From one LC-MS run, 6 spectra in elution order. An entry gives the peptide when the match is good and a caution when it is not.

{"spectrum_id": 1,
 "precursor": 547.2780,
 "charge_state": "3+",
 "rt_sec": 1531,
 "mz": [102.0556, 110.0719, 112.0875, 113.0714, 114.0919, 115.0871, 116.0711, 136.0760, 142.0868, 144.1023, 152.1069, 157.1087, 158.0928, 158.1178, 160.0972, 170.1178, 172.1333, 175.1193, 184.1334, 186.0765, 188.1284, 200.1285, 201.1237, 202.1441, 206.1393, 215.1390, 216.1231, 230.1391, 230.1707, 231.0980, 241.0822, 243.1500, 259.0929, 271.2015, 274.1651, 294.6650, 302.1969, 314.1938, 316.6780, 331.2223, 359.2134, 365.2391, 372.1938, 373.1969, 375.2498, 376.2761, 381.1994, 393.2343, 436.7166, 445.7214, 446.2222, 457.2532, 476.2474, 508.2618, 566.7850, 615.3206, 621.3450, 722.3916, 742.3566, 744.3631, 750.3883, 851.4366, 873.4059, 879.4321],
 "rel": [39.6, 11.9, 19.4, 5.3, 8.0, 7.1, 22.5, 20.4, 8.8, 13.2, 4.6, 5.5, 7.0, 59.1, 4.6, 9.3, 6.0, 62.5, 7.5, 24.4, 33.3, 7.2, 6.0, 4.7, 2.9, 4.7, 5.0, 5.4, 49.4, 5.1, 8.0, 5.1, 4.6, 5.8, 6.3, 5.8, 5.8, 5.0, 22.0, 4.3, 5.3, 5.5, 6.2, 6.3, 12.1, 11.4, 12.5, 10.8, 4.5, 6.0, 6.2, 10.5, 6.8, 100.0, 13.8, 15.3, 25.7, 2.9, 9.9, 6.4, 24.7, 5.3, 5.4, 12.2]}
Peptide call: [+229.1629]-YDIEEEGTE[+14.0157]RR
P(correct): 90%
Modifications: a TMT 6/10/11-plex tag on the N-terminus and methylation on E9
Precursor mass error: +4.2 ppm
Share of listed intensity explained: 61%
What each peak is:
m/z 175.1193: y1
m/z 331.2223: y2
m/z 316.6780: y5++
m/z 381.1994: y6++
m/z 445.7214: y7++
m/z 566.7850: y9++
m/z 393.2343: b1
m/z 508.2618: b2
m/z 621.3450: b3
m/z 750.3883: b4
m/z 879.4321: b5
m/z 157.1087: y1-H2O
m/z 158.0928: y1-NH3
m/z 314.1938: y2-NH3
m/z 457.2532: y3-NH3
m/z 615.3206: y5-NH3
m/z 744.3631: y6-NH3
m/z 372.1938: y6-H2O++
m/z 873.4059: y7-NH3
m/z 436.7166: y7-H2O++
m/z 365.2391: a1
m/z 722.3916: a4
m/z 851.4366: a5
m/z 231.0980: internal EE-CO
m/z 241.0822: internal EE-H2O
m/z 259.0929: internal EE
m/z 102.0556: E immonium
m/z 112.0875: R-NH3 immonium
m/z 136.0760: Y immonium
m/z 230.1707: whole tag
m/z 446.2222: y7++ isotope

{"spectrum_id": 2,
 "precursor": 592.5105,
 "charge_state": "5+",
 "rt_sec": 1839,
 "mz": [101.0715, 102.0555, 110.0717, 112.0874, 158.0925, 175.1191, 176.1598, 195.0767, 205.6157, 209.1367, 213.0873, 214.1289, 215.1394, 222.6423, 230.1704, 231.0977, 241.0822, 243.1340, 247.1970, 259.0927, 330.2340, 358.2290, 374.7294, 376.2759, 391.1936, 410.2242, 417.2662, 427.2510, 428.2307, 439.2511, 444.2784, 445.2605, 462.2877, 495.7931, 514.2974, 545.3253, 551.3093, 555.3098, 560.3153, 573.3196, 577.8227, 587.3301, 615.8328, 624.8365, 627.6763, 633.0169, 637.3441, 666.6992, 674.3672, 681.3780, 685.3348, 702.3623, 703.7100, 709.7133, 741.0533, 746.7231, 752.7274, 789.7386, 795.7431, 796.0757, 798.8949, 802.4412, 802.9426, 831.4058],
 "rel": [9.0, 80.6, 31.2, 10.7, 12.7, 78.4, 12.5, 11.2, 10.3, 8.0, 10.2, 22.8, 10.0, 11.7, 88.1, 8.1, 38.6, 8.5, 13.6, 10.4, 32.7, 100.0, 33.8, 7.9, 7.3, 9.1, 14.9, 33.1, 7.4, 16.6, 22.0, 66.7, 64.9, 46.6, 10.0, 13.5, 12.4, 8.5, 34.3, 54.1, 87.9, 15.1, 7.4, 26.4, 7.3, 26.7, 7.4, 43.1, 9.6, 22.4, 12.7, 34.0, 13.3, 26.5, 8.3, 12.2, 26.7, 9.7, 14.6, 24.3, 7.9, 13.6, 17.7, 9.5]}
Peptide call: [+229.1629]-QSQEEETHRLEIEELEK[+229.1629]SER at M+1
P(correct): 99%
Modifications: a TMT 6/10/11-plex tag on the N-terminus and a TMT 6/10/11-plex tag on K17
Share of listed intensity explained: 78%
What each peak is:
m/z 175.1191: y1
m/z 391.1936: y3
m/z 374.7294: y4++
m/z 439.2511: y5++
m/z 495.7931: y6++
m/z 560.3153: y7++
m/z 624.8365: y8++
m/z 681.3780: y9++
m/z 802.4412: y11++
m/z 587.3301: y12+++
m/z 633.0169: y13+++
m/z 666.6992: y14+++
m/z 709.7133: y15+++
m/z 752.7274: y16+++
m/z 795.7431: y17+++
m/z 358.2290: b1
m/z 445.2605: b2
m/z 573.3196: b3
m/z 702.3623: b4
m/z 831.4058: b5
m/z 798.8949: b11++
m/z 158.0925: y1-NH3
m/z 551.3093: y7-H2O++
m/z 615.8328: y8-H2O++
m/z 427.2510: b2-H2O
m/z 428.2307: b2-NH3
m/z 555.3098: b3-H2O
m/z 685.3348: b4-NH3
m/z 330.2340: a1
m/z 417.2662: a2
m/z 545.3253: a3
m/z 674.3672: a4
m/z 213.0873: internal ET-H2O
m/z 215.1394: internal LE-CO
m/z 231.0977: internal ET
m/z 241.0822: internal EE-H2O
m/z 243.1340: internal LE
m/z 259.0927: internal EE
m/z 101.0715: Q immonium
m/z 102.0555: E immonium
m/z 110.0717: H immonium
m/z 112.0874: R-NH3 immonium
m/z 230.1704: whole tag
m/z 796.0757: y17+++ isotope
m/z 802.9426: y11++ isotope

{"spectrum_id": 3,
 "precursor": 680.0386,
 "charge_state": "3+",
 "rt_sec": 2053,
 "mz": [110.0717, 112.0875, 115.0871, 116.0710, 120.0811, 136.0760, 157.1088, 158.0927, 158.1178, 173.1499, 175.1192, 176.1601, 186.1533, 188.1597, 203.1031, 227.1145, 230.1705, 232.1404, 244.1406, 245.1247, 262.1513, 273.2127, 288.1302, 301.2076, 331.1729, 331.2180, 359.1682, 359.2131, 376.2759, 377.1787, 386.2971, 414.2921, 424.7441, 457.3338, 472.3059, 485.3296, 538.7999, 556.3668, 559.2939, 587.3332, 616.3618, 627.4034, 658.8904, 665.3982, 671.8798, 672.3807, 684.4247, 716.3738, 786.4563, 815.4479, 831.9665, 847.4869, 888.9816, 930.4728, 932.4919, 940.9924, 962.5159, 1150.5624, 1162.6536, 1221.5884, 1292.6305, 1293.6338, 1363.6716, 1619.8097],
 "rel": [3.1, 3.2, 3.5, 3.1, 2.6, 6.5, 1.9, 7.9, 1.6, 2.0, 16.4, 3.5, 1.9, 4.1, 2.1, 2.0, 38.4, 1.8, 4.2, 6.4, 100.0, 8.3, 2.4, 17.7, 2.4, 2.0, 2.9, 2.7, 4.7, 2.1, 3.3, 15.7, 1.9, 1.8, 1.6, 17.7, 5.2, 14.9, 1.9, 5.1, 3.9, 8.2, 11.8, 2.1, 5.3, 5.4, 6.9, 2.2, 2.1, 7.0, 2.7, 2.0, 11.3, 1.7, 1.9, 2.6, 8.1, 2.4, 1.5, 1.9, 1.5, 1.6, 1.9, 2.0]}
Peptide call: [+229.1629]-ALAAAGYDVEK[+229.1629]NN[+0.9840]SR
P(correct): 99%
Modifications: a TMT 6/10/11-plex tag on the N-terminus, a TMT 6/10/11-plex tag on K11 and deamidation on N13
Precursor mass error: +2.1 ppm
Share of listed intensity explained: 76%
What each peak is:
m/z 175.1192: y1
m/z 262.1513: y2
m/z 377.1787: y3
m/z 424.7441: y5++
m/z 538.7999: y7++
m/z 301.2076: b1
m/z 414.2921: b2
m/z 485.3296: b3
m/z 556.3668: b4
m/z 627.4034: b5
m/z 684.4247: b6
m/z 847.4869: b7
m/z 962.5159: b8
m/z 888.9816: b13++
m/z 932.4919: b14++
m/z 157.1088: y1-H2O
m/z 158.0927: y1-NH3
m/z 244.1406: y2-H2O
m/z 245.1247: y2-NH3
m/z 359.1682: y3-H2O
m/z 273.2127: a1
m/z 386.2971: a2
m/z 457.3338: a3
m/z 472.3059: internal K[+229.1629]N
m/z 587.3332: internal K[+229.1629]NN[+0.9840]
m/z 716.3738: internal EK[+229.1629]NN[+0.9840]
m/z 112.0875: R-NH3 immonium
m/z 136.0760: Y immonium
m/z 230.1705: whole tag

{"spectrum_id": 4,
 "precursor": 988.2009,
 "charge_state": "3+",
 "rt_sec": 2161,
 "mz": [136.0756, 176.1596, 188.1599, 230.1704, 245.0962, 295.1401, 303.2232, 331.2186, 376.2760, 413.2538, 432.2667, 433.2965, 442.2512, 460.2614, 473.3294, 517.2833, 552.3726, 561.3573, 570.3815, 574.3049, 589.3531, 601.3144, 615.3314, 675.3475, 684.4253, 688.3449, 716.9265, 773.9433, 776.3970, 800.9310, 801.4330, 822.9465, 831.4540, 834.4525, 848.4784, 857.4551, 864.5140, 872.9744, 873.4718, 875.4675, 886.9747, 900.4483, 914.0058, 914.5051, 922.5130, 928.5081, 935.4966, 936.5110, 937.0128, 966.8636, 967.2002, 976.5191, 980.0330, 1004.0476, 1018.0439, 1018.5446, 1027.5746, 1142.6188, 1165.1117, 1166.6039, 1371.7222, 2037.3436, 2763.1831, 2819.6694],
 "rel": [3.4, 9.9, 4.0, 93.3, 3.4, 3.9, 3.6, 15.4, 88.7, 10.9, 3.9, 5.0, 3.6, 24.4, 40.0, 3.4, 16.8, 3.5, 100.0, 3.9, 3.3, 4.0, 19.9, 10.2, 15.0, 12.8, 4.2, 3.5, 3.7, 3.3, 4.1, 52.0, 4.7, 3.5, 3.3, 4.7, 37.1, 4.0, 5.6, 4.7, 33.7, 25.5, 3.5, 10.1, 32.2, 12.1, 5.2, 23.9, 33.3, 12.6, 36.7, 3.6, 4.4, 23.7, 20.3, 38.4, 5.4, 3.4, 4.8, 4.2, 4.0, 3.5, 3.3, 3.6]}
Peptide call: [+229.1629]-TEGGTTVTVK[+229.1629]D[-18.0106]DQVYPM[+15.9949]NPPK[+229.1629]
P(correct): 45%
Alternatives: [+229.1629]-TEGGTTVTVK[+229.1629]DD[-18.0106]QVYPM[+15.9949]NPPK[+229.1629] [45%]
Positional isomers that this scan does not fully resolve.
What each peak is (best match):
m/z 376.2760: y1
m/z 473.3294: y2
m/z 570.3815: y3
m/z 684.4253: y4
m/z 831.4540: y5
m/z 928.5081: y6
m/z 331.2186: b1
m/z 460.2614: b2
m/z 517.2833: b3
m/z 574.3049: b4
m/z 675.3475: b5
m/z 776.3970: b6
m/z 875.4675: b7
m/z 976.5191: b8
m/z 716.9265: b10++
m/z 822.9465: b12++
m/z 886.9747: b13++
m/z 936.5110: b14++
m/z 1018.0439: b15++
m/z 552.3726: y3-H2O
m/z 864.5140: y6-CH4SO
m/z 1027.5746: y7-CH4SO
m/z 935.4966: y12-H2O++
m/z 442.2512: b2-H2O
m/z 857.4551: b7-H2O
m/z 303.2232: a1
m/z 432.2667: a2
m/z 966.8636: precursor-CH4SO+++
m/z 245.0962: internal PM[+15.9949]
m/z 136.0756: Y immonium
m/z 230.1704: whole tag
m/z 937.0128: b14++ isotope
m/z 967.2002: precursor-CH4SO+++ isotope
m/z 1018.5446: b15++ isotope

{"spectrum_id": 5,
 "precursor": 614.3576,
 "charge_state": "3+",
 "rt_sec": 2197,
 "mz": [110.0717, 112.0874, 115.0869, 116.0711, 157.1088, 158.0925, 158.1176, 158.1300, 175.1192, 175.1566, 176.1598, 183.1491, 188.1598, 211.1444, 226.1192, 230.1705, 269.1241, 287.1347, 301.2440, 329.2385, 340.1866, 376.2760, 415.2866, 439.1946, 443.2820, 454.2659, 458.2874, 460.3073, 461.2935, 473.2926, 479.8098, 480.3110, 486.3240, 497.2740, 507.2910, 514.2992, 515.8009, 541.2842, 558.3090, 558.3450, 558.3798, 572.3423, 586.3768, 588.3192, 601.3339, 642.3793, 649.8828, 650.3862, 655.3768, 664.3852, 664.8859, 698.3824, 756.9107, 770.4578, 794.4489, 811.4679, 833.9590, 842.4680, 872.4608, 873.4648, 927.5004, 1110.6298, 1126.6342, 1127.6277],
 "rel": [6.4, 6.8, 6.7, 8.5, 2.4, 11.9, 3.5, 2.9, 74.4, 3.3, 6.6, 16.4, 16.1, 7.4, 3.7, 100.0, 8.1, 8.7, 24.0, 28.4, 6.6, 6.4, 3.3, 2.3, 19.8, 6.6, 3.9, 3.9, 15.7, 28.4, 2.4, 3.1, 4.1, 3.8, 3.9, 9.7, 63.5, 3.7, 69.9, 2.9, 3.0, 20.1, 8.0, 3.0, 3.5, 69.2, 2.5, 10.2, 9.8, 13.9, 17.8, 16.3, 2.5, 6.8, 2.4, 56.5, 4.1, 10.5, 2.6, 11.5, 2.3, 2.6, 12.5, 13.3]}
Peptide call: [+229.1629]-VNN[+0.9840]K[+229.1629]DLPSPIER
P(correct): 99%
Modifications: a TMT 6/10/11-plex tag on the N-terminus, deamidation on N3 and a TMT 6/10/11-plex tag on K4
Precursor mass error: +2.7 ppm
Share of listed intensity explained: 79%
What each peak is:
m/z 175.1192: y1
m/z 514.2992: y4
m/z 601.3339: y5
m/z 698.3824: y6
m/z 811.4679: y7
m/z 642.3793: y9++
m/z 756.9107: y11++
m/z 329.2385: b1
m/z 443.2820: b2
m/z 558.3090: b3
m/z 458.2874: b4++
m/z 515.8009: b5++
m/z 572.3423: b6++
m/z 664.3852: b8++
m/z 157.1088: y1-H2O
m/z 158.0925: y1-NH3
m/z 287.1347: y2-NH3
m/z 497.2740: y4-NH3
m/z 794.4489: y7-NH3
m/z 541.2842: b3-NH3
m/z 507.2910: b5-NH3++
m/z 655.3768: b8-H2O++
m/z 301.2440: a1
m/z 415.2866: a2
m/z 183.1491: internal LP-CO
m/z 211.1444: internal LP
m/z 340.1866: internal PIE
m/z 473.2926: internal N[+0.9840]K[+229.1629]
m/z 586.3768: internal K[+229.1629]DL
m/z 588.3192: internal N[+0.9840]K[+229.1629]D
m/z 112.0874: R-NH3 immonium
m/z 230.1705: whole tag
m/z 664.8859: b8++ isotope

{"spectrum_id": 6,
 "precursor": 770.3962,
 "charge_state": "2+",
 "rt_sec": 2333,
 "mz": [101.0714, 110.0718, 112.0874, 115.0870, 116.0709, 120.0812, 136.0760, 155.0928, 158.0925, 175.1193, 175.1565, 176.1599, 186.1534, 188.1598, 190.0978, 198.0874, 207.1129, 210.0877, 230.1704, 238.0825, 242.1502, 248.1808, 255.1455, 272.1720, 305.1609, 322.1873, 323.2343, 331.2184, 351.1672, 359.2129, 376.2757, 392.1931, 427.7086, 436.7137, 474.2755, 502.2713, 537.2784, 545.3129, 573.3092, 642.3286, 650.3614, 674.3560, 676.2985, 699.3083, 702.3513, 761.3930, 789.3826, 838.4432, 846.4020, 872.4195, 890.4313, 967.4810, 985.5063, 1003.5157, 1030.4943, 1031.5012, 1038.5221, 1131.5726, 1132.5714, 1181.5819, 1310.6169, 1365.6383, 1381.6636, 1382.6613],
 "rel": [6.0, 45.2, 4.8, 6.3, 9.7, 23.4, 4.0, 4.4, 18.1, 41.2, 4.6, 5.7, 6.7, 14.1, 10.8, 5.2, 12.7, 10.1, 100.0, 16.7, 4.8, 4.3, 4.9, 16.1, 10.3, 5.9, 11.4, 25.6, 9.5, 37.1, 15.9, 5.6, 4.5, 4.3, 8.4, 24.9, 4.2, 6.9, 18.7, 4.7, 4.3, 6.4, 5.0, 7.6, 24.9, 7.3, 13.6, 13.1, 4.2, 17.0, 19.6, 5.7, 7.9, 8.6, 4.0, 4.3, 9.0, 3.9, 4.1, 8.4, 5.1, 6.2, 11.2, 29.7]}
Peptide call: [+229.1629]-EE[+14.0157]AESTLQSFR
P(correct): 90%
Modifications: a TMT 6/10/11-plex tag on the N-terminus and methylation on E2
Precursor mass error: -0.1 ppm
Share of listed intensity explained: 62%
What each peak is:
m/z 175.1193: y1
m/z 322.1873: y2
m/z 537.2784: y4
m/z 650.3614: y5
m/z 838.4432: y7
m/z 967.4810: y8
m/z 1038.5221: y9
m/z 1181.5819: y10
m/z 359.2129: b1
m/z 502.2713: b2
m/z 573.3092: b3
m/z 702.3513: b4
m/z 789.3826: b5
m/z 890.4313: b6
m/z 1003.5157: b7
m/z 1131.5726: b8
m/z 158.0925: y1-NH3
m/z 305.1609: y2-NH3
m/z 392.1931: y3-NH3
m/z 872.4195: b6-H2O
m/z 985.5063: b7-H2O
m/z 331.2184: a1
m/z 474.2755: a2
m/z 545.3129: a3
m/z 674.3560: a4
m/z 761.3930: precursor-H2O++
m/z 242.1502: internal LQ
m/z 101.0714: Q immonium
m/z 112.0874: R-NH3 immonium
m/z 120.0812: F immonium
m/z 230.1704: whole tag
m/z 1132.5714: b8 isotope

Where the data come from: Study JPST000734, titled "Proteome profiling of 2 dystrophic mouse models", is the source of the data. Species sampled: Mus musculus. Conditions of this sample: strain: C57BL/6 background; material: tibialis anterior muscle; health: mixed: healthy and Duchenne muscular dystrophy models; time: 80 weeks of age; multiplexed genotypes: wild type, mdx, mdx52 (3 mice each); fraction: IEF fraction 46. Proteolysis was carried out with trypsin. How were the spectra acquired? On Q Exactive, using HCD.